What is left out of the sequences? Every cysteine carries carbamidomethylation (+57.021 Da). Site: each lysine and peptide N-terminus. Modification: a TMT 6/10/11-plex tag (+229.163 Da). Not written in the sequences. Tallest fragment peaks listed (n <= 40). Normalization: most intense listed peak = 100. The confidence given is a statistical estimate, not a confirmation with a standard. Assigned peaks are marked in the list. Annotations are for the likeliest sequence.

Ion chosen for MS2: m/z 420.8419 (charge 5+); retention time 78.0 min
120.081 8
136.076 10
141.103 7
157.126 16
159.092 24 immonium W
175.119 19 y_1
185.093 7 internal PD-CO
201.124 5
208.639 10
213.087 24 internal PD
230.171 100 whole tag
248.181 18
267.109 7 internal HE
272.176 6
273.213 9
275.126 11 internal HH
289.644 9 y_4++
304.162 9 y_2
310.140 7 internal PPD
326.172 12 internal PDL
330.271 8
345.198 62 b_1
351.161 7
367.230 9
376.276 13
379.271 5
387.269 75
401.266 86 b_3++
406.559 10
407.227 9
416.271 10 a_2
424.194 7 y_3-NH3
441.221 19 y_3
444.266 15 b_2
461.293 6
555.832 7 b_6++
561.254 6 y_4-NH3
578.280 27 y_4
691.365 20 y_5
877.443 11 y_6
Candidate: DVKPPDLWIHHER
Confidence: 0.99
Lower-ranked matches: n/a
Chemical formula: C91[13C]8H152N24[15N]2O24; Matched intensity: 68%; Backbone bonds with an ion: 10 of 12; Source protein: Neogenin (Neo1, P97798); Order not shown by the fragments: P4-D6

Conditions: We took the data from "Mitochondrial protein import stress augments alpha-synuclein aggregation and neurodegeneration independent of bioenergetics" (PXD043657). Sample source (organism): Mus musculus. Proteins were cut into peptides with trypsin. Measured on Orbitrap Fusion Lumos.